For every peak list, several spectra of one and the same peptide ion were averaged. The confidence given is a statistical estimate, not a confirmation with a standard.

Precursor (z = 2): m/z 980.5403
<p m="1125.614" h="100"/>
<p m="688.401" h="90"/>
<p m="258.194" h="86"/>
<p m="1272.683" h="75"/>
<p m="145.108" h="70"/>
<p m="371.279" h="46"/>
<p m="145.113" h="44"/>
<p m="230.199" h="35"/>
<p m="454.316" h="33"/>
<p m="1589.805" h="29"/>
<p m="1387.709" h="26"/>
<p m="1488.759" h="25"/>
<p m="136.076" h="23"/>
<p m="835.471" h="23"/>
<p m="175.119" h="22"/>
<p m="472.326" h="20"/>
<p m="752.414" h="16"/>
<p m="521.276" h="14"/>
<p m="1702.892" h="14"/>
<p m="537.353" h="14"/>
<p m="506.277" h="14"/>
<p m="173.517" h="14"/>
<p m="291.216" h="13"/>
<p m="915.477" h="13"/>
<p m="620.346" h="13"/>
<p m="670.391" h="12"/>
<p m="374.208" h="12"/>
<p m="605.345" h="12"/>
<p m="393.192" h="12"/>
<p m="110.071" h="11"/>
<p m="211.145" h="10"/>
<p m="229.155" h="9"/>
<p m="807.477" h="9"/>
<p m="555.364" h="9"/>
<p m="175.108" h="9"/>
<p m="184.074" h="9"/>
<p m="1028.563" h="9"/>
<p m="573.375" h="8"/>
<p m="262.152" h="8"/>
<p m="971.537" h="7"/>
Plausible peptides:
1. (+144.10)-IITTDFPLYFVIMSR (99%)
PTMs: an iTRAQ 4-plex tag on the N-terminus | Explained intensity: 88% | Bonds covered: 14 of 14 | Residues whose order the peaks leave open: none
Interpreted peaks: 175.119 y1, 262.152 y2, 393.192 y3, 506.277 y4, 605.345 y5, 752.414 y6, 915.477 y7, 1028.563 y8, 1125.614 y9, 1272.683 y10, 1387.709 y11, 1488.759 y12, 1589.805 y13, 1702.892 y14, 258.194 b1, 371.279 b2, 472.326 b3, 573.375 b4, 688.401 b5, 835.471 b6, 454.316 b3-H2O, 555.364 b4-H2O, 670.391 b5-H2O, 230.199 a1, 807.477 a6, 971.537 prec-H2O^2, 211.145 int(PL), 374.208 int(PLY), 521.276 int(FPLY), 620.346 int(PLYFV), 136.076 imm. Y, 145.108 cleaved tag

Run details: The biological source of the sample is Plasmodium falciparum. Ion dissociation was performed by HCD.